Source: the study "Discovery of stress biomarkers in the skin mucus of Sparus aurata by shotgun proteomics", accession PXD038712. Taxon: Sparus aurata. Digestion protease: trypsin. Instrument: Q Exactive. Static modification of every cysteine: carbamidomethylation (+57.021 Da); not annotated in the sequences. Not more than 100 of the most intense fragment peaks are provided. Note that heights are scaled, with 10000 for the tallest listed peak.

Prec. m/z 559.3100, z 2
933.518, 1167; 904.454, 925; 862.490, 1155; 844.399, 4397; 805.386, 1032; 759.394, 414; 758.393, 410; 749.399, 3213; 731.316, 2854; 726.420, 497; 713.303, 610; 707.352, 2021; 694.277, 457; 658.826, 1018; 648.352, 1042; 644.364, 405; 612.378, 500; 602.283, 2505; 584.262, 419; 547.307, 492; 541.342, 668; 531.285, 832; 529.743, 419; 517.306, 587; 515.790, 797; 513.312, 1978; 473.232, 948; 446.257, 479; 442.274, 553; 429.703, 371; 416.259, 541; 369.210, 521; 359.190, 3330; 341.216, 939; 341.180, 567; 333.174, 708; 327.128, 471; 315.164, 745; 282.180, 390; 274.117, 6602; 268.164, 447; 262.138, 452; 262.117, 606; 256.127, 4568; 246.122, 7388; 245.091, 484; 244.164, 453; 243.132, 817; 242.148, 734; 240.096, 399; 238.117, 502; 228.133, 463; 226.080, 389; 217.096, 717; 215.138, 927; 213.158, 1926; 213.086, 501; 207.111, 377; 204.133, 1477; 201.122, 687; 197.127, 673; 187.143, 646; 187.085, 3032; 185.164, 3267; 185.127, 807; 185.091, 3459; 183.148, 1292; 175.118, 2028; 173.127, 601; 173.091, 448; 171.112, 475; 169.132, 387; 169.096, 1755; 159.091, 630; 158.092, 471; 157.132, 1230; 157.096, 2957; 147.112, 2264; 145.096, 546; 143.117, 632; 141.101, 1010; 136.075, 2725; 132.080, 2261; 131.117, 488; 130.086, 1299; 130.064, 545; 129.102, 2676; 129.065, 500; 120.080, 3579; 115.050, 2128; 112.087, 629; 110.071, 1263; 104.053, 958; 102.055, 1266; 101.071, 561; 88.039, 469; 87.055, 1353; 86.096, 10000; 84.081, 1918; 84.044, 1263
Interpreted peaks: imm(L/I) 86.10; b3 256.13; b2 185.09; y7 749.40; a2 157.10; y1-H2O 129.10; y1 147.11; imm(K-NH3) 84.08; y2 204.13; y1-NH3 130.09; imm(E) 102.06; imm(E-H2O) 84.04; y9 933.52; y8 862.49; y6 648.35; a4 341.22; y10++ 515.79; y3-H2O 315.16; y3 333.17; b4 369.21; b3-H2O 238.12; y5 547.31; y4 446.26; a3 228.13; int(PAI) 282.18
First choice: SPAITTTLEGK (high, 99%)
Modifications: none; Chemical formula: C48H84N12O18; Calculated monoisotopic mass: 1116.6027 Da; Mass error: +2.5 ppm; Matched intensity: 33%; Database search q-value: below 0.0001; Source protein: NEDD8-activating enzyme E1 catalytic subunit (UBA3, A0A671UFP8); Protein positions: 398-408; Organism: Sparus aurata; Order not shown by the fragments: none
Likely interfering peptide: SWIEENPDK (2+, m/z 559.26): y2 262.14; b2 274.12; y3 359.19; y4 473.23; y6 731.32; y7 844.40